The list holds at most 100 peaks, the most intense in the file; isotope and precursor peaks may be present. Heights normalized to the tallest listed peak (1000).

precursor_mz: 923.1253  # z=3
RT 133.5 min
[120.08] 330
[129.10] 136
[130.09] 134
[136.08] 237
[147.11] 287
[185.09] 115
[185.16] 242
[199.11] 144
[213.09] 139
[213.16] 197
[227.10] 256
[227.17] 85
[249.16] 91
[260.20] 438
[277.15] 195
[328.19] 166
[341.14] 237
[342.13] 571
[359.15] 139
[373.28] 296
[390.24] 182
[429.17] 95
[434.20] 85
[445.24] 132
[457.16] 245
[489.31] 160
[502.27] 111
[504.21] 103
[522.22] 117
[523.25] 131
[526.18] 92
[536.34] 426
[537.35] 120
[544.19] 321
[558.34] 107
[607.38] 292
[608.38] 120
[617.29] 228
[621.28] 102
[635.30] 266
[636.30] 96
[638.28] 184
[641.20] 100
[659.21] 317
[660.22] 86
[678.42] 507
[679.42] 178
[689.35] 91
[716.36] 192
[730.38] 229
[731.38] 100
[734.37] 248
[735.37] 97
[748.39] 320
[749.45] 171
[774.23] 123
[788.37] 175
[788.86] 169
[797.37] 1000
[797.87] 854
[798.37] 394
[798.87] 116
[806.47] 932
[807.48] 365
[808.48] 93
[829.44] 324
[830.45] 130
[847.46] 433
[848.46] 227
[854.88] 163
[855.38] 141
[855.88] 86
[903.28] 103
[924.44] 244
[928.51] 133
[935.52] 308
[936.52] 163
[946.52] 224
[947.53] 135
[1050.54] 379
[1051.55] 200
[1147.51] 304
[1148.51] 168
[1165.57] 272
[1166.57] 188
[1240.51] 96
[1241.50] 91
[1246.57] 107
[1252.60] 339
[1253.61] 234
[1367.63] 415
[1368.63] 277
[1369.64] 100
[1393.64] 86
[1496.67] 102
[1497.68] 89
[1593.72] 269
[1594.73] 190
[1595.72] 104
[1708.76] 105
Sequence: VN[+0.9840]GSVYLLVIDPEDSDDEGAAAYILK
Probability: 95%
Not ruled out: n/a
Monoisotopic mass: 2766.3487 Da
Share of listed intensity explained: 79%
Cleavages seen: 21 of 25
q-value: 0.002
From protein: DUF1292 domain-containing protein (GXM18_20590, A0ABX6JC28)
Taxon: Blautia producta
Measured neutral mass: 2766.354 Da
Stretches of unproven order: V1-S4, V5-Y6
Labelled peaks:
y1	147.11
y2	260.20
y3	373.28
y4	536.34
y5	607.38
y6	678.42
y7	749.45
y8	806.47
y9	935.52
y10	1050.54
y11	1165.57
y12	1252.60
y13	1367.63
y14	1496.67
y15	1593.72
y15 2+	797.37
y16	1708.76
y16 2+	854.88
b4	359.15
b6	621.28
b7	734.37
b8	847.46
b9	946.52
y1-H2O	129.10
y1-NH3	130.09
b4-H2O	341.14
b4-NH3	342.13
b7-H2O	716.36
b8-H2O	829.44
b9-H2O	928.51
DP-CO internal	185.09
LV-CO internal	185.16
PE-CO internal	199.11
DP internal	213.09
LV internal	213.16
PE internal	227.10
LL internal	227.17
YL-CO internal	249.16
YL internal	277.15
VID internal	328.19
YLL internal	390.24
DPED internal	457.16
VYLL internal	489.31
PEDSD internal	544.19
PEDSDD internal	659.21
Imm-Y	136.08
y4 M+1	537.35
y5 M+1	608.38
PEDSDD internal M+1	660.22
y6 M+1	679.42
b7 M+1	735.37
y15 2+ M+1	797.87
y15 2+ M+2	798.37
y15 2+ M+3	798.87
y8 M+1	807.48
y8 M+2	808.48
b8-H2O M+1	830.45
b8 M+1	848.46
y16 2+ M+1	855.38
y16 2+ M+2	855.88
y9 M+1	936.52
b9 M+1	947.53
y10 M+1	1051.55
y11 M+1	1166.57
y12 M+1	1253.61
y13 M+1	1368.63
y13 M+2	1369.64
y14 M+1	1497.68
y15 M+1	1594.73
y15 M+2	1595.72

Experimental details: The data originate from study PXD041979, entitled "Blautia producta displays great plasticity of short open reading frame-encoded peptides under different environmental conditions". The sample is from Blautia producta ATCC 27340 = DSM 2950. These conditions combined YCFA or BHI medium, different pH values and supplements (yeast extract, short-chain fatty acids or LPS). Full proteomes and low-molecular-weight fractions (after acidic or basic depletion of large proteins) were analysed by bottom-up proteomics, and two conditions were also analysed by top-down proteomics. Cells were lysed by freeze-thaw in guanidine buffer. Large proteins were depleted by ACN precipitation with NaCl/TFA (acidic) or TEAB (basic). Samples were trypsin-digested for bottom-up C18 nanoLC-MS/MS (Q Exactive Plus, DDA HCD) or run intact by top-down C4 LC-FAIMS-MS/MS (Orbitrap Fusion Lumos). The sample: strain: DSM 2950; genome: CP039126; material: cells; time: exponential phase; medium: YCFA; extract: low-molecular-weight fraction, basic depletion (ACN/TEAB). The peptides come from proteins digested with trypsin. Fragmented using HCD.